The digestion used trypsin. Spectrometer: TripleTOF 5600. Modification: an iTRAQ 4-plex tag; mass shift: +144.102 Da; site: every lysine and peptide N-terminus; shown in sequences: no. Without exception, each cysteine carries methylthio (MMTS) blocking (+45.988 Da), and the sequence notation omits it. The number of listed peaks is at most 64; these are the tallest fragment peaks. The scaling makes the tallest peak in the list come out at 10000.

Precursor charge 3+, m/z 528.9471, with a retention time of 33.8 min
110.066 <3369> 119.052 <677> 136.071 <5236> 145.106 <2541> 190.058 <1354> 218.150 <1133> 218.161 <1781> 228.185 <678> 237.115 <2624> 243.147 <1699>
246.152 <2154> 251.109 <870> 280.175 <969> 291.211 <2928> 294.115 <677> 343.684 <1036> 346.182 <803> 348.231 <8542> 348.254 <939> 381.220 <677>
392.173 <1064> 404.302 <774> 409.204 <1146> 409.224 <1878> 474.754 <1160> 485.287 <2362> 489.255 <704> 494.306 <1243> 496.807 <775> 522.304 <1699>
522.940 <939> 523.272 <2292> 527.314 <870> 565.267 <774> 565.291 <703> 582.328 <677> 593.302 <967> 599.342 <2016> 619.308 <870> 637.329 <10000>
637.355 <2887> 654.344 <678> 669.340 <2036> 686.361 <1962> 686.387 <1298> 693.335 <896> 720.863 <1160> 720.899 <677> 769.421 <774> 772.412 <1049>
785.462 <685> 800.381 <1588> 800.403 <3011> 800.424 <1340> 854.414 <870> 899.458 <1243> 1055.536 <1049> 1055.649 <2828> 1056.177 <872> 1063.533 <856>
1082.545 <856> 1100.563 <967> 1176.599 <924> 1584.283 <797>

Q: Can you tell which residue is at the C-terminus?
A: K, that is, lysine.

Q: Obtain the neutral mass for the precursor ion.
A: In daltons, 1583.819, from (m/z − 1.00728) × 3.

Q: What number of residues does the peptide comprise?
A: The peptide is 11 residues long.

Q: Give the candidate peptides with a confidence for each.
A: TYLDYVSNHGK (99%)

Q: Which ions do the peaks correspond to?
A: 291.211 -> y1, 348.231 -> y2, 485.287 -> y3, 243.147 -> y3^2+, 599.342 -> y4, 686.361 -> y5, 343.684 -> y5^2+, 474.754 -> y7^2+, 1063.533 -> y8, 1176.599 -> y9, 246.152 -> b1, 409.224 -> b2, 522.304 -> b3, 637.329 -> b4, 800.403 -> b5, 899.458 -> b6, 619.308 -> b9^2+, 669.340 -> y5-NH3, 1082.545 -> b8-H2O, 218.161 -> a1, 381.220 -> a2, 494.306 -> a3, 522.940 -> p-H2O^3+, 523.272 -> p-NH3^3+